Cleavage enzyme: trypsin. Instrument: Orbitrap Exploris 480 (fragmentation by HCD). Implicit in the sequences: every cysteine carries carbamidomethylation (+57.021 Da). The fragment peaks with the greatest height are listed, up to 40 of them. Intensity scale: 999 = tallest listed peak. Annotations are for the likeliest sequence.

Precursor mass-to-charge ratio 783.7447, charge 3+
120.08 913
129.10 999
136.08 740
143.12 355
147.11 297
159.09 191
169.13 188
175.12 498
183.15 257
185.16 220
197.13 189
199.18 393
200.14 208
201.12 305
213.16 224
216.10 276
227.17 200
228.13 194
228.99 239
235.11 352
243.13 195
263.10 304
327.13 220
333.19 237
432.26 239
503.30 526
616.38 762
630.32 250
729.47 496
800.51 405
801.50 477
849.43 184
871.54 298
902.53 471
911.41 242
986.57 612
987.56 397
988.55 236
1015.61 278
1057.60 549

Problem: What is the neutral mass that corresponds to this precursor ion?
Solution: 2348.212 Da; that is (m/z − 1.00728) times 3.

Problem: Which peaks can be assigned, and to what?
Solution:
- imm. F, 120.08
- y_1+, 175.12
- internal IL-CO, 199.18
- internal SQ, 216.10
- internal IL, 227.17
- a_2+, 235.11
- b_2+, 263.10
- y_3+, 333.19
- y_4+, 432.26
- y_5+, 503.30
- y_6+, 616.38
- y_7+, 729.47
- y_8+, 800.51
- y_9+, 871.54
- y_10+, 986.57
- y_11+, 1057.60

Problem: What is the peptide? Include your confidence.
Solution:
  DFVKNMITGASQADAAILAVSAR (prob. 99%)

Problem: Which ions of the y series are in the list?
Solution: y1, y3, y4, y5, y6, y7, y8, y9, y10 and y11.

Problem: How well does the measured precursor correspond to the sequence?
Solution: Calculation gives m/z 783.7459, hence an error of -1.5 ppm.